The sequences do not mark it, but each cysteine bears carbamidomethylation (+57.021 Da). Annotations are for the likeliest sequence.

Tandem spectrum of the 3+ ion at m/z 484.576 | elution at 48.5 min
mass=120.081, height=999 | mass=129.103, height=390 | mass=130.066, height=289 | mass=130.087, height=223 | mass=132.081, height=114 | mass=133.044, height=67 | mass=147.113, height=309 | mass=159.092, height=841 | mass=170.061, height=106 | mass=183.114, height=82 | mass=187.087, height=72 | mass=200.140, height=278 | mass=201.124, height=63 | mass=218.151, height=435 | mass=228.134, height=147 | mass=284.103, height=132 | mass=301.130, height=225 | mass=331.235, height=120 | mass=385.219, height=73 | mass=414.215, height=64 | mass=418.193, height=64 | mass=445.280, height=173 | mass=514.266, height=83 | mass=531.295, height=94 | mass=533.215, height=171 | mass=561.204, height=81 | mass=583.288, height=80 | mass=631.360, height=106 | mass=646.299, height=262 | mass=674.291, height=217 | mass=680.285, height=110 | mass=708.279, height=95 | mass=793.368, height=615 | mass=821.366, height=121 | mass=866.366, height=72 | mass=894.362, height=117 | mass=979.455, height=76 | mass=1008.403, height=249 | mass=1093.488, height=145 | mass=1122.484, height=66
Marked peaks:
m/z 120.081: immonium F
m/z 129.103: y1-18
m/z 130.087: y1-17
m/z 133.044: immonium C(cam)
m/z 147.113: y1
m/z 159.092: immonium W
m/z 200.140: y2-18
m/z 201.124: a2
m/z 218.151: y2
m/z 228.134: internal NI
m/z 301.130: internal WN
m/z 331.235: y3
m/z 385.219: b3
m/z 414.215: internal WNI
m/z 445.280: y4
m/z 514.266: b4
m/z 631.360: y5
m/z 646.299: a5
m/z 674.291: b5
m/z 793.368: a6
m/z 821.366: b6
Peptide call: LDRECFWNIAK - 99%
PTMs: only the fixed ones
Elemental formula: C65H98N18O18S
Theoretical neutral mass: 1450.7027 Da
Backbone bonds with an ion: 8 of 10
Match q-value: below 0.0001
Measured neutral mass: 1450.706 Da
Residues whose order the peaks leave open: L1-R3

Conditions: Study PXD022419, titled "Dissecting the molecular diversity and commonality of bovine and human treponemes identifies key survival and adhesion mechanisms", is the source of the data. Experimental condition: material: cell pellet. Cleaved with trypsin. The mass spectrometer was Q Exactive.